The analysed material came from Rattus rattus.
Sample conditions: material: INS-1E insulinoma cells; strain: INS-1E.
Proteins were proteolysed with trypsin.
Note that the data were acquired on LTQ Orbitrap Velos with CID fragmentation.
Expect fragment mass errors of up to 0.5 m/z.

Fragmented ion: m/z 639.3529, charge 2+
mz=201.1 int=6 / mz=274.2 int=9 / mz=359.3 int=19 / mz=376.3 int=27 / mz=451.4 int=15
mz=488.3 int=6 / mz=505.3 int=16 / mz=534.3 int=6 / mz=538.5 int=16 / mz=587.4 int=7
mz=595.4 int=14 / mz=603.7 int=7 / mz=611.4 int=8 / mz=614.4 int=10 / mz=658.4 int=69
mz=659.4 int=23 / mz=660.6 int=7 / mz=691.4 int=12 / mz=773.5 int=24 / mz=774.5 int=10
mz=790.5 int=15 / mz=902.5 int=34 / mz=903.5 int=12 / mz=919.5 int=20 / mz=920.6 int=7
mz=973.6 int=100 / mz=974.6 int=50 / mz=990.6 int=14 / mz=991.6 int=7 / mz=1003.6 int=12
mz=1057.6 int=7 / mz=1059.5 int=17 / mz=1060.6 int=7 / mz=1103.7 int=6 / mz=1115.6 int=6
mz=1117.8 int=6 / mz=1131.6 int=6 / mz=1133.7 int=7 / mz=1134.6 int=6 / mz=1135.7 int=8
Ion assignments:
- 359.3: y3 +AIR
- 488.3: y4 +E
- 587.4: y5 +V
- 658.4: y6 +A
- 773.5: y7 +D
- 902.5: y8 +E
- 376.3: b1 +(itraq8)-A
- 505.3: b2 +E
- 691.4: b4 +DA
- 790.5: b5 +V
- 919.5: b6 +E
- 990.6: b7 +A
- 1103.7: b8 +I
- 659.4: y6 isotope
- 774.5: y7 isotope
- 903.5: y8 isotope
- 920.6: b6 isotope
- 991.6: b7 isotope
Candidate: (itraq8)-AEDAVEAIR - firm, 99%
Calculated monoisotopic mass: 1276.6930 Da; Share of listed intensity explained: 50%; Bonds covered: 8 of 8; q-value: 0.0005; Observed mass: 1276.691 Da